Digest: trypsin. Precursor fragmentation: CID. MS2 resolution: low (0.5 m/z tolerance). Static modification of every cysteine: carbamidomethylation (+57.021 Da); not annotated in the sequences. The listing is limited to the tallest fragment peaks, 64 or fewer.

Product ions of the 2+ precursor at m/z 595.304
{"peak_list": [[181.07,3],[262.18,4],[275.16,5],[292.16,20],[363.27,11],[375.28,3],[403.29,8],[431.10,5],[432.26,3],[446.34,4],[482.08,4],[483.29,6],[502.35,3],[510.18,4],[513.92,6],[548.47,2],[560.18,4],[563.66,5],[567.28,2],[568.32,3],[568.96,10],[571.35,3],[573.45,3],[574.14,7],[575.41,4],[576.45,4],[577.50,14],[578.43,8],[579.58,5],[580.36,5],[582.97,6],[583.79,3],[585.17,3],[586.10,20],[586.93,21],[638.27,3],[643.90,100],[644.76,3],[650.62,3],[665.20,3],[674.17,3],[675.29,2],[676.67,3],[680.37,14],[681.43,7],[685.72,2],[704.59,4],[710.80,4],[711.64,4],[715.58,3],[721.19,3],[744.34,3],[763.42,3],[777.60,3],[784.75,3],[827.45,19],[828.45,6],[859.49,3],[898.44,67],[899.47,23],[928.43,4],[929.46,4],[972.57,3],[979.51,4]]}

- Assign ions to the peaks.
  262.18,y2
275.16,b2-NH3
292.16,b2
363.27,b3
375.28,y3
446.34,y4
510.18,b4
575.41,y5-H2O
586.10,precursor-H2O^2
680.37,y6
681.43,y6 isotope
744.34,b6
827.45,y7
828.45,y7 isotope
898.44,y8
899.47,y8 isotope
928.43,b8

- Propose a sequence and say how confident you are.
  YQAFSFALSR
Estimated probability: 99%

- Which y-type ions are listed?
  y2, y3, y4, y6, y7 and y8.

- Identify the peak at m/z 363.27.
  m/z 363.27 is assigned as b3, that is, the first 3 residues (YQA), charge 1+.